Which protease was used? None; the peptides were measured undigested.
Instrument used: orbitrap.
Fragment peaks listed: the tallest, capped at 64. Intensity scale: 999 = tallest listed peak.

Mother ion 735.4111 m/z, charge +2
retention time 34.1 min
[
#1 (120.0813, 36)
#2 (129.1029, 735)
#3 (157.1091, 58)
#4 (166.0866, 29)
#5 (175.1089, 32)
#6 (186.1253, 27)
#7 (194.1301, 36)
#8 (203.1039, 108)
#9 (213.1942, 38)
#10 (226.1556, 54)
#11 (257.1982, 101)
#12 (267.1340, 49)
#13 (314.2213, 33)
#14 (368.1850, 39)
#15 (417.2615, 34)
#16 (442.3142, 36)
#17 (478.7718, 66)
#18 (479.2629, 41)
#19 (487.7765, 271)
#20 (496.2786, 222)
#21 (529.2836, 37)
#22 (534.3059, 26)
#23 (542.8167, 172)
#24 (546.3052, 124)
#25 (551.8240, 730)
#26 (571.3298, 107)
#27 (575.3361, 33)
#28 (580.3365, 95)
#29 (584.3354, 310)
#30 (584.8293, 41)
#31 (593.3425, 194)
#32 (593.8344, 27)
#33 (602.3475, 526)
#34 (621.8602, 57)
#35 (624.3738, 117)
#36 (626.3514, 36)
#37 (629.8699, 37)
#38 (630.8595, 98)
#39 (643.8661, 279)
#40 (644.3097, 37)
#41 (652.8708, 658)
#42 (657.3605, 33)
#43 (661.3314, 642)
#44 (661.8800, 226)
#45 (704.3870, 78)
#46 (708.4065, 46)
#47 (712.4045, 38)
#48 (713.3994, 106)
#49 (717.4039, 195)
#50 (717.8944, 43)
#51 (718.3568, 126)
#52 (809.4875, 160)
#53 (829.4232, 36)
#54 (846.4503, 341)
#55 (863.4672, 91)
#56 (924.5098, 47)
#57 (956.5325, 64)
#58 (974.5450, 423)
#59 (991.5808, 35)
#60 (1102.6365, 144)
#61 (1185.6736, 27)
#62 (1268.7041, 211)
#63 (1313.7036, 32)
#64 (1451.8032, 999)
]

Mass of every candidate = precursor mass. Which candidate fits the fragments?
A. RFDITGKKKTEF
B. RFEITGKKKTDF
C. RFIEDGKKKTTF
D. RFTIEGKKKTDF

Pick C, RFIEDGKKKTTF.

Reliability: 99%
Fragment annotation: 120.0813 immonium F, 166.0866 y1, 175.1089 internal-TT-CO, 186.1253 internal-GK, 203.1039 internal-TT, 257.1982 internal-KK, 267.1340 y2, 314.2213 internal-GKK, 368.1850 y3, 417.2615 b3, 442.3142 internal-GKKK, 478.7718 b8-H2O(2+), 479.2629 b8-NH3(2+), 487.7765 b8(2+), 496.2786 y4, 529.2836 b4-NH3, 542.8167 b9-H2O(2+), 546.3052 b4, 551.8240 b9(2+), 593.3425 b10-H2O(2+), 593.8344 b10-NH3(2+), 602.3475 b10(2+), 624.3738 y5, 643.8661 b11-H2O(2+), 644.3097 b5-NH3, 652.8708 b11(2+), 657.3605 y11(2+), 661.3314 b5, 718.3568 b6, 809.4875 y7, 829.4232 b7-NH3, 846.4503 b7, 924.5098 y8, 956.5325 b8-H2O, 974.5450 b8, 1102.6365 b9, 1185.6736 b10-H2O, 1313.7036 y11